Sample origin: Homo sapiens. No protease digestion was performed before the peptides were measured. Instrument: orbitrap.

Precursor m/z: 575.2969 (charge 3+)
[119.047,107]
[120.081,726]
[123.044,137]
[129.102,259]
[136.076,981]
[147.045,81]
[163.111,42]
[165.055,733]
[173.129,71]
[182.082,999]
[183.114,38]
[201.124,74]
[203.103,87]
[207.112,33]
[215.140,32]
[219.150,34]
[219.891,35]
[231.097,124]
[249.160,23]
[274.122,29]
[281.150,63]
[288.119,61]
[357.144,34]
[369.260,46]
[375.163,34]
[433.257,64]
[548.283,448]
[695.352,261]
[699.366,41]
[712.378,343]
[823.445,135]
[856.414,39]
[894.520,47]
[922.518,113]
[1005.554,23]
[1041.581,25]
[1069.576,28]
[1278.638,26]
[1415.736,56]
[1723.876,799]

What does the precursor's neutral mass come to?
Mass (neutral) 1722.869 Da, computed as (m/z − 1.00728) × 3.

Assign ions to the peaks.
imm F: 120.081
imm Y: 136.076
VT-CO internal: 173.129
y1: 182.082
VT-H2O internal: 183.114
VT internal: 201.124
TE-CO internal: 203.103
TE internal: 231.097
y2: 281.150
TEG internal: 288.119
b3: 433.257
b4: 548.283
b5: 695.352
b6: 823.445
a7: 894.520
b7: 922.518
b8-H2O: 1005.554
p: 1723.876

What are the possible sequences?
RYLDFKVTEGSFVY
Conf.: 0.99

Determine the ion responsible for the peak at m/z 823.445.
At m/z 823.445 the ion is b6, which denotes the first 6 residues (RYLDFK), charge 1+.

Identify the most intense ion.
It is y1 at m/z 182.082: the last residue (Y), charge 1+.